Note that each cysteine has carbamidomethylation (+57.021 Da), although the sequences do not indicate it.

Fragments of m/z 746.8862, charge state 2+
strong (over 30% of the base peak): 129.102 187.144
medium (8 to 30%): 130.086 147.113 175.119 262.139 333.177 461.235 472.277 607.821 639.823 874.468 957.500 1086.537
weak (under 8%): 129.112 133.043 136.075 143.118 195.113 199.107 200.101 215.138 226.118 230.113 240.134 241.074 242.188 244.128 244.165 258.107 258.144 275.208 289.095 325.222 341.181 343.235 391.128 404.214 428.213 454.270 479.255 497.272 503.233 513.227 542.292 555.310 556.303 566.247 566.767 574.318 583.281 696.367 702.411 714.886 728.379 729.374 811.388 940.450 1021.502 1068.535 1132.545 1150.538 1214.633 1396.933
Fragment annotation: y1 +K 147.113, y2 +D 262.139, y3 +A 333.177, y4 +A 404.214, y5 +G 461.235, y6 +I 574.318, y7 +K 702.411, y9 +GD 874.468, y10 +M[+15.9949] 1021.502, y11 +E 1150.538, y12++ +K 639.823, y13++ +L 696.367, b2 +TL 215.138, b3 +K 343.235, b4 +E 472.277, y1-H2O 129.102, y1-NH3 130.086, y2-H2O 244.128, y6-H2O 556.303, y10-CH4SO 957.500, y11-CH4SO 1086.537, y11-H2O 1132.545, y11-H2O++ 566.767, y12-CH4SO 1214.633, y12-CH4SO++ 607.821, b3-H2O 325.222, b4-H2O 454.270, b5-CH4SO 555.310, a2 187.144, precursor-CH4SO++ 714.886, GAA internal 200.101, KE-H2O internal 240.134, LK internal 242.188, AAD internal 258.107, KE internal 258.144
First choice: TLKEM[+15.9949]GDKIGAADK
Match confidence: confident, 99%
Precursor mass error: -1.6 ppm; Explained intensity: 82%; Backbone bonds with an ion: 12 of 13; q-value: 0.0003; Source protein: Chaperone protein DnaK (dnaK, Q73Q16); Position in protein: 543-556; Organism: Treponema denticola; Precursor neutral mass: 1491.758 Da

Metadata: Organism: Treponema denticola ATCC 35405. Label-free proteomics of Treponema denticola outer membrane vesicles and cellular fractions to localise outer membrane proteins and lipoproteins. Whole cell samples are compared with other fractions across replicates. Conditions of this sample: strain: ATCC 35405. Proteins were digested with trypsin. Fragment spectra were generated by HCD and measured on Q Exactive.